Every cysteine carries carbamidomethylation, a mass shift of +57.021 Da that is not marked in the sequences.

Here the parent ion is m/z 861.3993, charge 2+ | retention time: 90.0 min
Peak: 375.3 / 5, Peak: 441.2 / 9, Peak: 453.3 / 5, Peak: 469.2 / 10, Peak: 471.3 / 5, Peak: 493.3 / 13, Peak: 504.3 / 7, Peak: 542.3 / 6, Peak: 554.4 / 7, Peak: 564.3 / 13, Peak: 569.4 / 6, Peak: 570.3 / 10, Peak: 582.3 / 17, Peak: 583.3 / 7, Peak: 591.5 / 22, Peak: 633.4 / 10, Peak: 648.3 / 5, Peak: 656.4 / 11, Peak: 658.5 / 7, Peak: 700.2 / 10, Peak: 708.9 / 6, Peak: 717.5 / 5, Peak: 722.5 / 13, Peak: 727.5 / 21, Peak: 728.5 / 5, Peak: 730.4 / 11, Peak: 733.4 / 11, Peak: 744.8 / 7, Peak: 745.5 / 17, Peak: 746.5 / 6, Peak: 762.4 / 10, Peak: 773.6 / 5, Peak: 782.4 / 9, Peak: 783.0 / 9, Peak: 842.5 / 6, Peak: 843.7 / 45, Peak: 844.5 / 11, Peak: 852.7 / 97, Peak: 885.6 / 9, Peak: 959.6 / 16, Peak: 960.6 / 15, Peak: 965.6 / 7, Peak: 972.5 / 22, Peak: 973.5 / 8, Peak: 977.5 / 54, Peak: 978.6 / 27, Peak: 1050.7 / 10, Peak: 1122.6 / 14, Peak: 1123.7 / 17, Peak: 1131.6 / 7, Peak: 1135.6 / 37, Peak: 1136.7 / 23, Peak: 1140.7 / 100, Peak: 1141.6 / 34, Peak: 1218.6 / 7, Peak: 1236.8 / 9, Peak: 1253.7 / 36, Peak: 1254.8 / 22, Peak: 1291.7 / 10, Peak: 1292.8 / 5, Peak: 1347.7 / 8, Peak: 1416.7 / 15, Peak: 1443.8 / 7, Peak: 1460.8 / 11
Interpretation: ASFYLYNTEEEIDK
Confidence in the match: 99%
Other candidates: none
Molecular formula: C78H112N16O28; Theoretical neutral mass: 1720.7832 Da; Intensity explained: 62%; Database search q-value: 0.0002; Protein's organism: Bacillus subtilis; Observed mass: 1720.784 Da; Residues the ladder does not order: A1-S2, N7-T8, D13-K14
Assignments: 375.3 is y3 | 441.2 is a4 | 469.2 is b4 | 504.3 is y4 | 554.4 is a5 | 564.3 is b5-H2O | 582.3 is b5 | 583.3 is b5 13C | 633.4 is y5 | 708.9 is y11²⁺ | 717.5 is a6 | 727.5 is b6-H2O | 728.5 is b6-H2O 13C | 745.5 is b6 | 746.5 is b6 13C | 762.4 is y6 | 773.6 is y12-H2O²⁺ | 782.4 is y12²⁺ | 842.5 is b7-NH3 | 852.7 is parent-H2O²⁺ | 959.6 is y8-H2O | 977.5 is y8 | 978.6 is y8 13C | 1122.6 is y9-H2O | 1140.7 is y9 | 1141.6 is y9 13C | 1218.6 is b10 | 1253.7 is y10 | 1254.8 is y10 13C | 1347.7 is b11 | 1416.7 is y11 | 1443.8 is b12-NH3 | 1460.8 is b12

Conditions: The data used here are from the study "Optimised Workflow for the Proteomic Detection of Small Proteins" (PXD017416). organism=Bacillus subtilis subsp. subtilis str. 168. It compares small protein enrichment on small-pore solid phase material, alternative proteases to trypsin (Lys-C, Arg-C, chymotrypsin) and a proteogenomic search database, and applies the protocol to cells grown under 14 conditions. Protein digestion was performed with trypsin. Fragmentation was done with CID. MS2 resolution: low (0.5 m/z tolerance).